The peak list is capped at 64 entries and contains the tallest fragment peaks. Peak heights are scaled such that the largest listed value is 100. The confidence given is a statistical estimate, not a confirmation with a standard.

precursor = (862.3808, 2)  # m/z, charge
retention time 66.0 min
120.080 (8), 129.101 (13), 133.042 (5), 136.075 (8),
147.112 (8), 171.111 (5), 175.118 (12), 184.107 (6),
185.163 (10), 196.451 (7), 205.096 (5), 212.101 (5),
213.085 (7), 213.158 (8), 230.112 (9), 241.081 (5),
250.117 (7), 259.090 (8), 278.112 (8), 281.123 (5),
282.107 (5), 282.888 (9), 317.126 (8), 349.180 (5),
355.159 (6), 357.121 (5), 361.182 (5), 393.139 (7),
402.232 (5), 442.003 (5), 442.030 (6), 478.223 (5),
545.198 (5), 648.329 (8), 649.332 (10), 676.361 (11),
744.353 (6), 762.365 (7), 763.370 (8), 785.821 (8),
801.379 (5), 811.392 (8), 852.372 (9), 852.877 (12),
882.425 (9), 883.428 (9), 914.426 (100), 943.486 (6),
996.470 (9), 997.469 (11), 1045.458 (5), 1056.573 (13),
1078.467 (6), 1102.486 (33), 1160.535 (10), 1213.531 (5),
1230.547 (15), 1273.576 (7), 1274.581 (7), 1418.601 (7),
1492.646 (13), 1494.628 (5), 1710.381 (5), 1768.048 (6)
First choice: GFTGMQGMP(ox)GPAGASGER, more likely than not, 80%; or GFTGMQGM(ox)PGPAGASGER, less likely, 20%
Protein's organism: Sparus aurata | Precursor neutral mass: 1722.747 Da
Interpreted peaks under the best match: y10 at 914.426; y12 at 1102.486; y13 at 1230.547; y1 at 175.118; internal GMQ at 317.126; F immonium at 120.080; y15 at 1418.601; y8 at 744.353; y9 at 801.379; b2 at 205.096; y3 at 361.182; y13-NH3 at 1213.531; y11 at 1045.458
Apparently also in the isolation window: QTSMNYNAYGLESSR [z=2] - b2 at 230.112; y3 at 349.180; y4 at 478.223; y6 at 648.329; y7 at 811.392; y8 at 882.425; y9 at 996.470; y11 at 1273.576

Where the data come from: The sample was prepared from Sparus aurata. Sample conditions: material: skin mucus; treatment: hypoxia. The digesting enzyme was trypsin. Measurements were performed with Q Exactive as the instrument.